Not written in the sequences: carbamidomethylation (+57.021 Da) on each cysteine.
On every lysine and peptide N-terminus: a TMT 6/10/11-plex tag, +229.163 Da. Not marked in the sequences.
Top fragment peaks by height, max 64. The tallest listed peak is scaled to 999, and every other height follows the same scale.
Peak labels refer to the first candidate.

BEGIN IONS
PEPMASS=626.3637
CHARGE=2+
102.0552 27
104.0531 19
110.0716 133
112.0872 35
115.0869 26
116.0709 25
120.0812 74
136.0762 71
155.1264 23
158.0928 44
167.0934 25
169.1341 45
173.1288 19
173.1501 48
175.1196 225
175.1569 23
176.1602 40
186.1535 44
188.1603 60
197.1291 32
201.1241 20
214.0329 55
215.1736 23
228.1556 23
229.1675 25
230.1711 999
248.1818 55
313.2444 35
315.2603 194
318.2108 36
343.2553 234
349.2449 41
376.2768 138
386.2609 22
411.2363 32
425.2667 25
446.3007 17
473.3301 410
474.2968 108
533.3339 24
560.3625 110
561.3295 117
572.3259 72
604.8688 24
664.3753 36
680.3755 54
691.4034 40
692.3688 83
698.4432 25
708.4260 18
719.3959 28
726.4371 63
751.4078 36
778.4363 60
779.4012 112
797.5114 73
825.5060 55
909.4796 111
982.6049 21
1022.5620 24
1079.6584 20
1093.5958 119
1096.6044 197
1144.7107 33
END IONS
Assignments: {"376.2768": "y1 +K", "473.3301": "y2 +P", "560.3625": "y3 +S", "691.4034": "y4 +M", "778.4363": "y5 +S", "909.4796": "y6 +M", "343.2553": "b1 +I", "474.2968": "b2 +M", "561.3295": "b3 +S", "692.3688": "b4 +M", "779.4012": "b5 +S", "315.2603": "a1", "446.3007": "a2", "533.3339": "a3", "664.3753": "a4", "751.4078": "a5", "104.0531": "M immonium", "230.1711": "tag ion"}
Ranking:
* IMSMSPK (prob. 99%)
Chemical formula: C49[13C]8H100N10[15N]2O14S2
Explained intensity: 56%
Cleavages seen: 6 of 6
From protein: Isoform 3 of Homeobox protein Nkx-2.1 (NKX2-1, P43699-3)
Location: 30-36
Neutral mass: 1250.713 Da
Residues whose order the peaks leave open: none

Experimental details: The analysed material came from Homo sapiens. Protease used: trypsin. Instrument = Q Exactive HF-X. Multiply charged fragments may be listed at their singly charged m/z, since the data were charge-deconvoluted.